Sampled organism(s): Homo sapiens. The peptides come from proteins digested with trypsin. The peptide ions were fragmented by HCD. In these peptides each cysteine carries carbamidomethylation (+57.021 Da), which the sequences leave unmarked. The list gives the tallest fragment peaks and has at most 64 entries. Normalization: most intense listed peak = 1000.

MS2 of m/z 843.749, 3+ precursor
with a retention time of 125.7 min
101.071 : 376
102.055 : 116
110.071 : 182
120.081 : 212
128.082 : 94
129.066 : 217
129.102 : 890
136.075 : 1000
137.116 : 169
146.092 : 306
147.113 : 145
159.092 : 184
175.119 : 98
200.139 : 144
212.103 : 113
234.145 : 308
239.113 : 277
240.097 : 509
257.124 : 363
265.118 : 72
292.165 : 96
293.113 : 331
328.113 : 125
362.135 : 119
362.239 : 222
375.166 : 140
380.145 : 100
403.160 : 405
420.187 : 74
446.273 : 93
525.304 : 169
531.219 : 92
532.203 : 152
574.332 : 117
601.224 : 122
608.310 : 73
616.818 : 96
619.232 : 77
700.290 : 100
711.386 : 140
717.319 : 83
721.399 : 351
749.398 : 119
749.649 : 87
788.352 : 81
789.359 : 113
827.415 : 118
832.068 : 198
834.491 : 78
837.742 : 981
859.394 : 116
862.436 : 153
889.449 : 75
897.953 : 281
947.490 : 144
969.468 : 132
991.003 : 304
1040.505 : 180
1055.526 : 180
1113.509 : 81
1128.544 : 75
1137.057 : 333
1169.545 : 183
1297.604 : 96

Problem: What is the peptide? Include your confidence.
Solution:
- QQYESVAAKNLQEAEEWYKSK, 99%

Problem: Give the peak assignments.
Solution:
* 147.113 = y1
* 234.145 = y2
* 362.239 = y3
* 525.304 = y4
* 711.386 = y5
* 969.468 = y7
* 1040.505 = y8
* 1169.545 = y9
* 1297.604 = y10
* 862.436 = y14++
* 897.953 = y15++
* 947.490 = y16++
* 991.003 = y17++
* 1055.526 = y18++
* 1137.057 = y19++
* 257.124 = b2
* 420.187 = b3
* 616.818 = b11++
* 129.102 = y1-H2O
* 1128.544 = y19-NH3++
* 239.113 = b2-H2O
* 240.097 = b2-NH3
* 403.160 = b3-NH3
* 531.219 = b4-H2O
* 532.203 = b4-NH3
* 619.232 = b5-NH3
* 717.319 = b6-H2O
* 788.352 = b7-H2O
* 859.394 = b8-H2O
* 101.071 = a1
* 837.742 = prec-H2O+++
* 200.139 = internal AK
* 265.118 = internal YE-CO
* 292.165 = internal YK
* 293.113 = internal YE
* 362.135 = internal YES-H2O
* 380.145 = internal YES
* 102.055 = Imm-E
* 136.075 = Imm-Y
* 159.092 = Imm-W

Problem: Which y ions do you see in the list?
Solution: y1, y2, y3, y4, y5, y7, y8, y9, y10, y14, y15, y16, y17, y18 and y19.

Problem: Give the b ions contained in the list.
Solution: b2, b3 and b11.

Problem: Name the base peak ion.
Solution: Identity of m/z 136.075: Imm-Y - the immonium ion of tyrosine.